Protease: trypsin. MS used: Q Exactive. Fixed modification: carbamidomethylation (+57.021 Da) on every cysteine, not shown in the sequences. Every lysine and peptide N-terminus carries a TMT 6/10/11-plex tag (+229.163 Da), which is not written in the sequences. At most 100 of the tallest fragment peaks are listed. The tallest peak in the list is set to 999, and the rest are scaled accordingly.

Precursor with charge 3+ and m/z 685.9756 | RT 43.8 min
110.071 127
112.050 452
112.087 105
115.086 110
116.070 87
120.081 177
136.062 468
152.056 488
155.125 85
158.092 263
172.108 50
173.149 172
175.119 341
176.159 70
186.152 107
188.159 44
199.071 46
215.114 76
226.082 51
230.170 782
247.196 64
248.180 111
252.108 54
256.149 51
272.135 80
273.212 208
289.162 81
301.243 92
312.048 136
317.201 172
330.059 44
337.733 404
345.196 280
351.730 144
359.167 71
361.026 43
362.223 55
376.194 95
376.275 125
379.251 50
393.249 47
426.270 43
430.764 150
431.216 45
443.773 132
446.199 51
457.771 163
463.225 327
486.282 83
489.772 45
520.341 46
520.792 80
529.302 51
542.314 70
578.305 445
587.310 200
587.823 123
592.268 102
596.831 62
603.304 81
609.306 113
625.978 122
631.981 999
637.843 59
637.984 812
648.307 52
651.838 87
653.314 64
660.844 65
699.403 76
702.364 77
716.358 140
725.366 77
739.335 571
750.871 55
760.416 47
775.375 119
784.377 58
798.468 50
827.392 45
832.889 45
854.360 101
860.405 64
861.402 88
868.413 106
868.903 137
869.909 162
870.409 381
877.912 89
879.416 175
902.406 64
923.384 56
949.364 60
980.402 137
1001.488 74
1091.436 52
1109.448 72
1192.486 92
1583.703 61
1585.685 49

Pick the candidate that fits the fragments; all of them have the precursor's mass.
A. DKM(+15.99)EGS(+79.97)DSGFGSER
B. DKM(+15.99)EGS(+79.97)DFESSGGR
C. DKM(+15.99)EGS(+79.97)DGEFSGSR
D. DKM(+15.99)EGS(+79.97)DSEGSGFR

Choose B, DKM(+15.99)EGS(+79.97)DFESSGGR.

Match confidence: 99%
Fragment matches: 175.119 y1; 289.162 y3; 376.194 y4; 463.225 y5; 592.268 y6; 739.335 y7; 854.360 y8; 345.196 b1; 351.730 b2^2; 489.772 b4^2; 158.092 y1-NH3; 215.114 y2-NH3; 272.135 y3-NH3; 359.167 y4-NH3; 446.199 y5-NH3; 923.384 y9-H3PO4; 980.402 y10-H3PO4; 1109.448 y11-H3PO4; 317.201 a1; 653.314 precursor-H3PO4^3; 112.087 imm(R-NH3); 120.081 imm(F); 230.170 whole tag